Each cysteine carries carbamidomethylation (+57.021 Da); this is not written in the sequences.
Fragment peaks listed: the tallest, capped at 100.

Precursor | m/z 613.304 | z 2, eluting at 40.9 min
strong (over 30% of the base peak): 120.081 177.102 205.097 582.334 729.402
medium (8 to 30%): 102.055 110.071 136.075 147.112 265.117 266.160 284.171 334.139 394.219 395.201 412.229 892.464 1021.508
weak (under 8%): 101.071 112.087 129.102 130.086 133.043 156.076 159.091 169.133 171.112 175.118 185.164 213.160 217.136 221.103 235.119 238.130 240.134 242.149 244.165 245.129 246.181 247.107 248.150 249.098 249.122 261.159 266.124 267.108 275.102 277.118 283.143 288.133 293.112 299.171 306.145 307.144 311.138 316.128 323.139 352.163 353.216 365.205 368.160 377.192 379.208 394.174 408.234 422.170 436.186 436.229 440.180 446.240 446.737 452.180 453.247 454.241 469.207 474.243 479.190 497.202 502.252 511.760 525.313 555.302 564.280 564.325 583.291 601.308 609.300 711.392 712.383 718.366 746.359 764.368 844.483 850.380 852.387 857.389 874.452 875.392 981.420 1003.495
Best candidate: GFEYFGIQHK
Chance of being right: 0.99
Modifications: none; Formula: C59H80N14O15; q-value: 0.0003; Observed mass: 1224.593 Da; Order not fixed by the main ion series: G1-F2
Peak assignments:
imm Q 101.071
imm E 102.055
imm H 110.071
imm F 120.081
y1-H2O 129.102
y1-NH3 130.086
imm Y 136.075
y1 147.112
int(GI) 171.112
a2 177.102
b2 205.097
int(QH-CO) 238.130
int(IQ) 242.149
int(FE-CO) 249.122
int(EY-CO) 265.117
int(QH) 266.124
y2-H2O 266.160
int(EY-H2O) 275.102
int(FE) 277.118
int(YF-CO) 283.143
y2 284.171
int(EY) 293.112
int(GIQ) 299.171
a3 306.145
int(YF) 311.138
b3-H2O 316.128
b3 334.139
y6++ 365.205
int(YFG) 368.160
int(IQH) 379.208
y3-H2O 394.219
y3-NH3 395.201
y3 412.229
int(FEY-H2O) 422.170
int(GIQH) 436.229
int(FEY) 440.180
int(FGIQ) 446.240
y7++ 446.737
a4 469.207
b4-H2O 479.190
b4 497.202
y8-H2O++ 502.252
y4 525.313
y5 582.334
y6-NH3 712.383
y6 729.402
y7 892.464
y8-H2O 1003.495
y8 1021.508

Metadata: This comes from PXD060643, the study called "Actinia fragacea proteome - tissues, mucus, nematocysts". This one is from Actinia fragacea. Sample details: material: nematocysts; extract: SDT buffer protein extract, trypsin digest. Protease used: trypsin. MS instrument: Q Exactive HF.